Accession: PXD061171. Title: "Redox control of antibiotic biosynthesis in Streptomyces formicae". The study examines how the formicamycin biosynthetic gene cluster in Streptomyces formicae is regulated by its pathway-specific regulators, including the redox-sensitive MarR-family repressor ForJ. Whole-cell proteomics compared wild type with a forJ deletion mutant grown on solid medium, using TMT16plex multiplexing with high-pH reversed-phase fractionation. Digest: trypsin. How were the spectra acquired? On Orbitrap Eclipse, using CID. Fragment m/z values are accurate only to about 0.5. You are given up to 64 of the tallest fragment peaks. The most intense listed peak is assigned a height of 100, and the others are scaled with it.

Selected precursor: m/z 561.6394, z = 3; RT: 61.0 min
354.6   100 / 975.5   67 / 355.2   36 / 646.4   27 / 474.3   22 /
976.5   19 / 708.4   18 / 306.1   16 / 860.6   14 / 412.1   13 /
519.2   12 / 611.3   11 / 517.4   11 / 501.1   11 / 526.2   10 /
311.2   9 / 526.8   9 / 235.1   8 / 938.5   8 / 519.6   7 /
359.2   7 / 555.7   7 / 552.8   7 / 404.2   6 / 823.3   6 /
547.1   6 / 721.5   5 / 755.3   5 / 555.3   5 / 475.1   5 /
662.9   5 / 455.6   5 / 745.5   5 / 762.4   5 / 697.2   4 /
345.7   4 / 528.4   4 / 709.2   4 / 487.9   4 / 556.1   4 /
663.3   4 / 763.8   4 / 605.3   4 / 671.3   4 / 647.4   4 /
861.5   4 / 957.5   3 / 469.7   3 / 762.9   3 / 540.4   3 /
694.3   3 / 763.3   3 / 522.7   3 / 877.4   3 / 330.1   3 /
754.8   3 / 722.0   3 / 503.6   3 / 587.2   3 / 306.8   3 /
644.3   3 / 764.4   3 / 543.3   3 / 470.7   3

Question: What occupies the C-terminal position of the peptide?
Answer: Arginine, i.e. R.

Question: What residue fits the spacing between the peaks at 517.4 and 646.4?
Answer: A gap of 129.0 fits glutamate (E), residue mass 129.0.

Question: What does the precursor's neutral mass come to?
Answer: The calculation (m/z − 1.00728) × 3 returns 1681.896 Da.

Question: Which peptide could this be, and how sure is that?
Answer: [TMTpro]-VLEVDDPHDLAR, probability 99%

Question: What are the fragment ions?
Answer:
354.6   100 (y6²⁺) / 975.5   67 (b6) / 355.2   36 (unassigned) / 646.4   27 (b3) / 474.3   22 (y4) /
976.5   19 (b6 isotope) / 708.4   18 (y6) / 306.1   16 (y5²⁺) / 860.6   14 (b5) / 412.1   13 (y7²⁺) /
519.2   12 (y9²⁺) / 611.3   11 (y5) / 517.4   11 (b2) / 501.1   11 (unassigned) / 526.2   10 (unassigned) /
311.2   9 (unassigned) / 526.8   9 (unassigned) / 235.1   8 (unassigned) / 938.5   8 (y8) / 519.6   7 (unassigned) /
359.2   7 (y3) / 555.7   7 (unassigned) / 552.8   7 (unassigned) / 404.2   6 (b1) / 823.3   6 (y7) /
547.1   6 (unassigned) / 721.5   5 (unassigned) / 755.3   5 (unassigned) / 555.3   5 (unassigned) / 475.1   5 (y4 isotope) /
662.9   5 (b9²⁺) / 455.6   5 (unassigned) / 745.5   5 (b4) / 762.4   5 (unassigned) / 697.2   4 (unassigned) /
345.7   4 (unassigned) / 528.4   4 (unassigned) / 709.2   4 (y6 isotope) / 487.9   4 (unassigned) / 556.1   4 (unassigned) /
663.3   4 (unassigned) / 763.8   4 (unassigned) / 605.3   4 (b8²⁺) / 671.3   4 (unassigned) / 647.4   4 (b3 isotope) /
861.5   4 (b5 isotope) / 957.5   3 (b6-H2O) / 469.7   3 (y8²⁺) / 762.9   3 (unassigned) / 540.4   3 (unassigned) /
694.3   3 (unassigned) / 763.3   3 (unassigned) / 522.7   3 (unassigned) / 877.4   3 (unassigned) / 330.1   3 (unassigned) /
754.8   3 (b11²⁺) / 722.0   3 (unassigned) / 503.6   3 (unassigned) / 587.2   3 (unassigned) / 306.8   3 (unassigned) /
644.3   3 (unassigned) / 764.4   3 (unassigned) / 543.3   3 (unassigned) / 470.7   3 (unassigned)

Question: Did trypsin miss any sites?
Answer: No, none.